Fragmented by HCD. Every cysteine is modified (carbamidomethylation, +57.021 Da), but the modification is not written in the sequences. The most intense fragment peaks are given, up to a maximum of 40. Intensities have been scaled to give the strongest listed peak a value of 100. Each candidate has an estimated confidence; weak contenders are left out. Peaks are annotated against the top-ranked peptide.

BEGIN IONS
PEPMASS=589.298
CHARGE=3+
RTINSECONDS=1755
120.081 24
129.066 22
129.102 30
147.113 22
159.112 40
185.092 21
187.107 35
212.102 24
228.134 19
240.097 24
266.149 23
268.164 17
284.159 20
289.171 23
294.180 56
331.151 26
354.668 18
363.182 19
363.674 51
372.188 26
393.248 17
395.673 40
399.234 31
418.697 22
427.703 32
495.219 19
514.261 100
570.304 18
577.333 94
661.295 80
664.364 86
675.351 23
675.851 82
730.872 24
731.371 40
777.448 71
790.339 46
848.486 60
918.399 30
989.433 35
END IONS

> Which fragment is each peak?
- 147.113: y_1 +K
- 294.180: y_2 +F
- 393.248: y_3 +V
- 577.333: y_5 +PS
- 289.171: y_5^2+
- 664.364: y_6 +S
- 777.448: y_7 +L
- 848.486: y_8 +A
- 399.234: b_3 +RLE
- 514.261: b_4 +D
- 661.295: b_5 +M[+15.9949]
- 331.151: b_5^2+
- 790.339: b_6 +E
- 395.673: b_6^2+
- 918.399: b_7 +Q
- 989.433: b_8 +A
- 495.219: b_8^2+
- 129.102: y_1-H2O
- 159.112: internal SV-CO
- 185.092: internal SP
- 187.107: internal SV
- 266.149: internal PSV-H2O
- 284.159: internal PSV
- 120.081: F immonium

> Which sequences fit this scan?
1. RLEDM[+15.9949]EQALSPSVFK (confidence 0.99)

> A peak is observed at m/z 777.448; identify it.
The annotation at m/z 777.448 is y_7, which stands for the last 7 residues (LSPSVFK), charge 1+.

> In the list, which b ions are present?
b3, b4, b5, b6, b7 and b8.

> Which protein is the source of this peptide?
Plasma protease C1 inhibitor (SERPING1, P05155), residues 366 to 380.

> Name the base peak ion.
m/z 514.261 represents b_4, namely the first 4 residues (RLED), charge 1+.